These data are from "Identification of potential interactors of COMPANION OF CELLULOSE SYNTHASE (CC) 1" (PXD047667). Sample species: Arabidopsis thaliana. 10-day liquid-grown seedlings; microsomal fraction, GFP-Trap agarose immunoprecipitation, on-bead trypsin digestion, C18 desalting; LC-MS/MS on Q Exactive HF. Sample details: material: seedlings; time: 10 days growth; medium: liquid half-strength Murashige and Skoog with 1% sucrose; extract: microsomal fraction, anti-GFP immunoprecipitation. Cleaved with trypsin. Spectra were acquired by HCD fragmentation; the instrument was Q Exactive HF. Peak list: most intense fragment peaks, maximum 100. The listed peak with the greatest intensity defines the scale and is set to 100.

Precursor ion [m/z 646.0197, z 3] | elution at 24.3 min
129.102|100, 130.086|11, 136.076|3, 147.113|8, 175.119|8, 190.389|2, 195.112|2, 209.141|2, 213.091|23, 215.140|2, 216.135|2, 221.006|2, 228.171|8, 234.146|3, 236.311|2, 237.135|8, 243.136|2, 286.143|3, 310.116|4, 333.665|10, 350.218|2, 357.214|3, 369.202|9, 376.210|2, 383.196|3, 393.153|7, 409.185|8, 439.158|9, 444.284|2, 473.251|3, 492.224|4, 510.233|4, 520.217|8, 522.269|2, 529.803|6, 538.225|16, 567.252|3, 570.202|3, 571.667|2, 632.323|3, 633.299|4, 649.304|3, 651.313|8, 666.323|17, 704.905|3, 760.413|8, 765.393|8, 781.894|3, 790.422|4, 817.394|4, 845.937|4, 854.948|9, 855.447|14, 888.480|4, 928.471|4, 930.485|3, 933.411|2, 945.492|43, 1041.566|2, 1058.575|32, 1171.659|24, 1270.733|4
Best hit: VKEGDHVIIGQC(+57.02)RPLSK (99%)
PTMs: carbamidomethylation on C12
Monoisotopic mass: 1935.0360 Da
Error: +0.6 ppm
Bonds covered: 11 of 16
From protein: Small ribosomal subunit protein uS17x (RPS11C, P42733)
Protein positions: 118-134
Observed mass: 1935.037 Da
Stretches of unproven order: V1-K2, G4-H6, C12-R13, P14-L15
Fragment matches: y1 at 147.11, y2 at 234.15, y4 at 444.28, y6 at 760.41, y7 at 888.48, y8 at 945.49, y8^2 at 473.25, y9 at 1058.58, y10 at 1171.66, y11 at 1270.73, y14^2 at 790.42, y15^2 at 854.95, b2 at 228.17, b3 at 357.21, b6 at 666.32, b6^2 at 333.67, b7 at 765.39, b7^2 at 383.20, y1-H2O at 129.10, y1-NH3 at 130.09, y2-H2O at 216.14, y8-NH3 at 928.47, y9-NH3 at 1041.57, y15-H2O^2 at 845.94, b6-NH3 at 649.30, internal HV-CO at 209.14, internal HV at 237.14, internal GDH at 310.12, internal HVI at 350.22, internal GDHV at 409.19, internal EGDH at 439.16, y15^2 M+1 at 855.45